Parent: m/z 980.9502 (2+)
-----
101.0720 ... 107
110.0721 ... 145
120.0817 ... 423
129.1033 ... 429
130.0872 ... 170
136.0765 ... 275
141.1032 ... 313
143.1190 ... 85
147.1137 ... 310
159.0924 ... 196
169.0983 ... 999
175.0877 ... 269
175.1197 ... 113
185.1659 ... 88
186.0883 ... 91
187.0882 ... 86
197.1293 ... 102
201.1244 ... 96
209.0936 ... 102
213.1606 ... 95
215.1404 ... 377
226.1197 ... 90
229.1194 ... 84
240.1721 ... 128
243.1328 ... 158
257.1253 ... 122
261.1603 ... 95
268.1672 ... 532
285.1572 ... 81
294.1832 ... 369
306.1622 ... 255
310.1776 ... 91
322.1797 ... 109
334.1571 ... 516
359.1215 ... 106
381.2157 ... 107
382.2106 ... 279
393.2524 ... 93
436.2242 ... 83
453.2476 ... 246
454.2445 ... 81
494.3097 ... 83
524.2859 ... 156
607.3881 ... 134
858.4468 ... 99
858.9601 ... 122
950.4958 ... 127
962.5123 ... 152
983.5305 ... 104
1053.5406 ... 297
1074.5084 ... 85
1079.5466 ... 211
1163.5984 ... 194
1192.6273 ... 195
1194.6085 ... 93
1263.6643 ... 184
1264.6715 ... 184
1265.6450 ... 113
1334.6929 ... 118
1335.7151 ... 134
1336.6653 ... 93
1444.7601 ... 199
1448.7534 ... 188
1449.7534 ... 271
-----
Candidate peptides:
  FWVEC[Carbamidomethyl]DAPNANLYSFK (prob. 0.90)
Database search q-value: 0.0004
Source protein: Phospholipid-transporting ATPase (DNF1, A0A1D8PJN3)
Taxon: Candida albicans
Neutral mass: 1959.886 Da
Residues the ladder does not order: F1-W2, V3-A7, P8-Y13
Interpreted peaks: 334.1571 is b_2, 129.1033 is y_1-H2O, 120.0817 is immonium F, 294.1832 is y_2, 147.1137 is y_1, 1053.5406 is y_9, 136.0765 is immonium Y, 306.1622 is a_2, 159.0924 is immonium W, 130.0872 is y_1-NH3, 381.2157 is y_3
Probably mixed in: EIPAVNAAIENNDTLVFK [z=2] - 393.2524 is y_3, 607.3881 is y_5, 950.4958 is y_8, 1079.5466 is y_9, 1192.6273 is y_10, 1263.6643 is y_11, 1448.7534 is y_13

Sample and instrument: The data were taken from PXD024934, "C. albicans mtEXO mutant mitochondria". Species sampled: Candida albicans. Experimental condition: material: isolated mitochondria; extract: FASP trypsin digest. The protease used was trypsin. Recorded with HCD fragmentation (instrument: LTQ Orbitrap Elite).